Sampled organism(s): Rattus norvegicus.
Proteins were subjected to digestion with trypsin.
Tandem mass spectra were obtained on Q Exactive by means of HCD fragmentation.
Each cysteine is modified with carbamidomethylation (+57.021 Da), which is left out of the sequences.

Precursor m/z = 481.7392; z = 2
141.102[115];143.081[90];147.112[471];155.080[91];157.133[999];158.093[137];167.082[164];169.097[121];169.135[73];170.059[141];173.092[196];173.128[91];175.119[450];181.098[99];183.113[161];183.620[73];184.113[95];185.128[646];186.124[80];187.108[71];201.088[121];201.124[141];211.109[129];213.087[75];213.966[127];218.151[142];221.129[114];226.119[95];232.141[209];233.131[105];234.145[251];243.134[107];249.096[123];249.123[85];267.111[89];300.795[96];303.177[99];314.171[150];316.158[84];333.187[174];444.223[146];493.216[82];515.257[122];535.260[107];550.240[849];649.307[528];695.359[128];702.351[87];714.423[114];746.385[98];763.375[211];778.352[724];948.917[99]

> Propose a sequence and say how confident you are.
1) ALEVGCTGR (0.99)

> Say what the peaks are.
157.133  a2+
158.093  y1-NH3+
175.119  y1+
185.128  b2+
232.141  y2+
243.134  int(LE)
267.111  y5-NH3++
314.171  b3+
316.158  y3-NH3+
333.187  y3+
493.216  y4+
550.240  y5+
649.307  y6+
778.352  y7+

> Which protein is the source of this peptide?
SKI2 subunit of superkiller complex (Skic2, A0ABK0KVJ4), residues 21 to 29 (other genes whose proteins hold it: 1).

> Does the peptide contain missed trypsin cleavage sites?
Missed sites: 0.

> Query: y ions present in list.
y1, y2, y3, y4, y5, y6 and y7.

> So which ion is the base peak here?
The signal at m/z 157.133 corresponds to a2+, namely the first 2 residues (AL), charge 1+, minus CO.